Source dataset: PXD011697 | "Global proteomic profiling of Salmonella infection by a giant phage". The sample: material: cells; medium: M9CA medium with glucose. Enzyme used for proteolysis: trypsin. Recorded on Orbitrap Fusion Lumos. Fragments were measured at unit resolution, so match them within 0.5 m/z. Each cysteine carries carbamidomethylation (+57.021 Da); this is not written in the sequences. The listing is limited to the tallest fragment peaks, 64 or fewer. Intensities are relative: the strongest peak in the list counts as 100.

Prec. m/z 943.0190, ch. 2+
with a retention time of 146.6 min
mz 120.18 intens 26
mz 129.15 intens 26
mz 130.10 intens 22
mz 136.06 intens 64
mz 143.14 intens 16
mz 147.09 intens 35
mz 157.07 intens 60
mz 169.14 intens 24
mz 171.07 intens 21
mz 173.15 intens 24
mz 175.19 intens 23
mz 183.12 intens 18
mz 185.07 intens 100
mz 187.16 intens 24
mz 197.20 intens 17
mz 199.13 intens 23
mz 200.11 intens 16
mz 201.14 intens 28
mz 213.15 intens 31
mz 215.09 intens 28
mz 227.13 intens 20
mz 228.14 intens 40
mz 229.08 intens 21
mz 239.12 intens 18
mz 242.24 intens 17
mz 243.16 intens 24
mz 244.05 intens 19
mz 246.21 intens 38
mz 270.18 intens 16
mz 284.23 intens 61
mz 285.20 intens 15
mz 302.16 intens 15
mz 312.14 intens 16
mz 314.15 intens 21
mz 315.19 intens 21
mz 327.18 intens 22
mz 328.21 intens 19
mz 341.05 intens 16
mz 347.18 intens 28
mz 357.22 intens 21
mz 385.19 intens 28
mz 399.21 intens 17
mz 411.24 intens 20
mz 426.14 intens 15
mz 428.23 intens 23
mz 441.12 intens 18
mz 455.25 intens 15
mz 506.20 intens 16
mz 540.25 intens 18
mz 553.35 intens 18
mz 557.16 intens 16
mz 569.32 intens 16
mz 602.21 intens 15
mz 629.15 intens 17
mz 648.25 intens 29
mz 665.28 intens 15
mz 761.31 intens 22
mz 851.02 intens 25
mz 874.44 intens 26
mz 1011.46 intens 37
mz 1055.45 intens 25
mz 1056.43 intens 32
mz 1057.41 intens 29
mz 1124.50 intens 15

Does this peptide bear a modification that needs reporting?
Nope.

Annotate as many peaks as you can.
y1	147.09
y2	246.21
y3	347.18
y6	648.25
y7	761.31
y15^2	851.02
b2	185.07
b3	284.23
b10	1124.50
y1-H2O	129.15
y2-H2O	228.14
a2	157.07
y9^2 or b9^2	506.20
b8 or y8	874.44
y9 or b9	1011.46
immonium F	120.18

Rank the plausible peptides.
ALVVDDNFHLLGMITVK
Confidence: 0.99
Other contenders: none

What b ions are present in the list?
b2, b3 and b10.

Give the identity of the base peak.
Identity of m/z 185.07: b2 - the first 2 residues (AL), charge 1+.